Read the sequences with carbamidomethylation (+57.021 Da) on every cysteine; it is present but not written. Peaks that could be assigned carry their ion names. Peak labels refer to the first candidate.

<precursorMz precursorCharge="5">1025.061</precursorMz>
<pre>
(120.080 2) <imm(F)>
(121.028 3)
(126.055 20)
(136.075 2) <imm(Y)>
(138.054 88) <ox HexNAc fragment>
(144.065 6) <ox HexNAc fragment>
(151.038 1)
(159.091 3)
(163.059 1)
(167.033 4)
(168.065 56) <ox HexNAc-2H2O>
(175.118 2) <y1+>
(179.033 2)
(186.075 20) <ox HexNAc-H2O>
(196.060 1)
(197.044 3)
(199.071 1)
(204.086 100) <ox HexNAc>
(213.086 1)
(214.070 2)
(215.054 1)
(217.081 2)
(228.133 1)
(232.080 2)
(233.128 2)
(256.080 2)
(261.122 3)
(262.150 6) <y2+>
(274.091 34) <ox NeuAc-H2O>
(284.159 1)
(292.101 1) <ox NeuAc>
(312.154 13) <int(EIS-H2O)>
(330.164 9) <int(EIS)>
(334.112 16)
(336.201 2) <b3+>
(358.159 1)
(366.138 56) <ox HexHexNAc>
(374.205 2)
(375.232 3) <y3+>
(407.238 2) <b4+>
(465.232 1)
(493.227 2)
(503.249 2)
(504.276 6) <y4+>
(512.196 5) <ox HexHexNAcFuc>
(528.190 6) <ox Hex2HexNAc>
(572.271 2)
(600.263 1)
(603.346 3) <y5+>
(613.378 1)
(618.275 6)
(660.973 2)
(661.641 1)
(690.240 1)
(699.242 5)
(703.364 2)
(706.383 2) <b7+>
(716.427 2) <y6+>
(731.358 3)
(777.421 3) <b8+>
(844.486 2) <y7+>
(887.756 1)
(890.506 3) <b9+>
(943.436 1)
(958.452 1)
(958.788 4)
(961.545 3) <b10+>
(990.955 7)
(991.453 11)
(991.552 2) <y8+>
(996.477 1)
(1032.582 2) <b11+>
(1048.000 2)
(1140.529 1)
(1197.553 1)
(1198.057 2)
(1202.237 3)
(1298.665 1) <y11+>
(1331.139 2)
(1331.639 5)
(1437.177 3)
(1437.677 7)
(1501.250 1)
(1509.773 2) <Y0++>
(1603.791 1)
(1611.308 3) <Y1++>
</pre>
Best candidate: VVHAVEAALAAFNAQNN[Glycan:HexNAc5Hex4Fuc1NeuAc1]GSYFQLVEISR via the M+2 peak, probable, 90%
Molecular formula: C216H340N44O98 | Theoretical neutral mass: 5118.2974 Da | Explained intensity: 73% | Bonds covered: 16 of 27 | Protein's organism: Equus caballus

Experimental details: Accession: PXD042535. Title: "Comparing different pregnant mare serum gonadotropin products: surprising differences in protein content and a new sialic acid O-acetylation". The sample was prepared from Equus caballus. The study compares the protein composition and the site-specific N-glycosylation of four commercial pregnant mare serum gonadotropin (equine chorionic gonadotropin) products by proteomics. Each product is one run, analysed for protein identification and glycopeptides. Conditions of this sample: material: pregnant mare serum gonadotropin product; product: company A. The enzyme used for digestion was trypsin. Instrument used: Q Exactive.